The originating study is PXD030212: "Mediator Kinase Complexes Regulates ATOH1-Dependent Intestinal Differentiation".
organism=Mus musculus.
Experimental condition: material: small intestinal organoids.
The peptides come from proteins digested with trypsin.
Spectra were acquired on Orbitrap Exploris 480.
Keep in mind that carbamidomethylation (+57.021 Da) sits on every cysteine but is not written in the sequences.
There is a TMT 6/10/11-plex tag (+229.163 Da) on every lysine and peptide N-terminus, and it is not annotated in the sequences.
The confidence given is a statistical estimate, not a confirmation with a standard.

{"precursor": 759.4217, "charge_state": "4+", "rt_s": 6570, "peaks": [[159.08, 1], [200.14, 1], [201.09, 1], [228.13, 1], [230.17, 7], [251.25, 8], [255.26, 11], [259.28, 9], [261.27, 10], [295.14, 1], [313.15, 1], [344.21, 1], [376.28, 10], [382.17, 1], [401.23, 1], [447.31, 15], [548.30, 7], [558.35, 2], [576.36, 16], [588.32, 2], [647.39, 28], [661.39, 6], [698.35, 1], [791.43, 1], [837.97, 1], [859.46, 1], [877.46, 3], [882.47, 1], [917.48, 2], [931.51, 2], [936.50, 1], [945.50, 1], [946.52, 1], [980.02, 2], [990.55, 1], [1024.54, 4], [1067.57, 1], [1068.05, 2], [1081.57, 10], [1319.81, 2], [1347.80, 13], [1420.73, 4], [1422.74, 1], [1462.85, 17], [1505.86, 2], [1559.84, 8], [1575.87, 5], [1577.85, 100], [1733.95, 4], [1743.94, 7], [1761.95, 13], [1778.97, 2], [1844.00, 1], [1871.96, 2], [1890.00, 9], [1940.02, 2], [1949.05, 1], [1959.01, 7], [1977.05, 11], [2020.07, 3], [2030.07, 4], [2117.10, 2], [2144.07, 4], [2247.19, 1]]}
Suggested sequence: NGFIQ(deam)SLKDDPSQSANLLAEAK - fairly confident
Elemental formula: C125[13C]12H223N30[15N]3O43 | Calculated mass: 3033.6591 Da | Backbone bonds with an ion: 19 of 21 | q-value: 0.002 | Source protein: Immunoglobulin G-binding protein A (spa, P38507) | Measured neutral mass: 3033.658 Da
Annotation:
| m/z | ion |
|---|---|
| 1577.85 | b10 |
| 647.39 | y4 |
| 1462.85 | b9 |
| 576.36 | y3 |
| 447.31 | y2 |
| 1347.80 | b8 |
| 1761.95 | b12 |
| 1977.05 | b14 |
| 1081.57 | b16 2+ |
| 376.28 | y1 |
| 1890.00 | b13 |
| 1559.84 | b10-H2O |
| 548.30 | b3 |
| 1743.94 | b12-H2O |
| 230.17 | intact tag |
| 1959.01 | b14-H2O |
| 661.39 | b4 |
| 2030.07 | b15-H2O |
| 1024.54 | b15 2+ |
| 1733.95 | a12 |
| 877.46 | b6 |
| 980.02 | b14-H2O 2+ |
| 588.32 | int KDD |
| 558.35 | y3-H2O |
| 1319.81 | a8 |
| 837.97 | b11 2+ |
| 401.23 | b2 |
| 990.55 | b7 |
| 344.21 | b1 |
| 1949.05 | a14 |
| 200.14 | int NL-CO |
| 295.14 | int PSQ-H2O |
| 201.09 | int AE |
| 859.46 | b6-H2O |
| 945.50 | b13 2+ |
| 936.50 | b13-H2O 2+ |
| 159.08 | int SA |
| 228.13 | int NL |
| 313.15 | int PSQ |